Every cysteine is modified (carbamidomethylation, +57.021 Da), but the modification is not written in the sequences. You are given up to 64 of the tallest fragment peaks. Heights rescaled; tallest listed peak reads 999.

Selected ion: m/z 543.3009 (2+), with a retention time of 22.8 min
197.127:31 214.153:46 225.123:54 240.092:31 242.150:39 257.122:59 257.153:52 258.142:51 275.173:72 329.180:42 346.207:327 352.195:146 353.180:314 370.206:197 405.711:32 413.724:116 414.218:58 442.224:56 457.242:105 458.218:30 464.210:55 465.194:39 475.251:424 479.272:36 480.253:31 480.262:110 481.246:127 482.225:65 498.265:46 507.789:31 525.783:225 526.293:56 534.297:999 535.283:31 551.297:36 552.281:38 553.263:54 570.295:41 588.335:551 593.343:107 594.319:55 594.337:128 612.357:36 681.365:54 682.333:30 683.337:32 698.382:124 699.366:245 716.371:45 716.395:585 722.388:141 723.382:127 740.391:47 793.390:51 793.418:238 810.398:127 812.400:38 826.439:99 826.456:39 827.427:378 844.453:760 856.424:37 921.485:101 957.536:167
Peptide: QLQQLEAQK
Estimated confidence: confident
Could also be: none
Modified residues: none; Theoretical neutral mass: 1084.5877 Da; Error: -0.4 ppm; Share of listed intensity explained: 80%; Protein: Prefoldin subunit beta (NEF87_003398, A0ABY6HUB8); Position in protein: 59-67; Protein's organism: Candidatus Lokiarchaeum
Explained peaks:
| m/z | ion |
|---|---|
| 275.173 | y2 |
| 346.207 | y3 |
| 475.251 | y4 |
| 588.335 | y5 |
| 716.395 | y6 |
| 844.453 | y7 |
| 957.536 | y8 |
| 479.272 | y8^2 |
| 242.150 | b2 |
| 370.206 | b3 |
| 498.265 | b4 |
| 740.391 | b6 |
| 258.142 | y2-NH3 |
| 329.180 | y3-NH3 |
| 457.242 | y4-H2O |
| 698.382 | y6-H2O |
| 699.366 | y6-NH3 |
| 826.439 | y7-H2O |
| 827.427 | y7-NH3 |
| 413.724 | y7-H2O^2 |
| 414.218 | y7-NH3^2 |
| 225.123 | b2-NH3 |
| 352.195 | b3-H2O |
| 353.180 | b3-NH3 |
| 480.253 | b4-H2O |
| 481.246 | b4-NH3 |
| 593.343 | b5-H2O |
| 594.319 | b5-NH3 |
| 722.388 | b6-H2O |
| 793.418 | b7-H2O |
| 921.485 | b8-H2O |
| 214.153 | a2 |
| 534.297 | prec-H2O^2 |
| 257.122 | internal-QQ |

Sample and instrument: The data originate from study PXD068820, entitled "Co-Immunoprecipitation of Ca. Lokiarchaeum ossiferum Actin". The sample was prepared from Candidatus Lokiarchaeum ossiferum. The study asks which proteins interact with the archaeal actin homologue (Lokiactin) in the Asgard archaeon Candidatus Lokiarchaeum ossiferum, as part of work on actin-dependent protrusion dynamics and crawling motility. Formaldehyde-crosslinked enrichment cultures were lysed, and Lokiactin complexes were immunoprecipitated with an anti-Lokiactin antibody, with IgG beads as the negative control, in replicate pull-downs. Experimental condition: material: formaldehyde-crosslinked cell lysate; treatment: anti-Lokiactin antibody pull-down; extract: immunoprecipitation, on-bead digest. Digested with trypsin. Note that the instrument was timsTOF HT.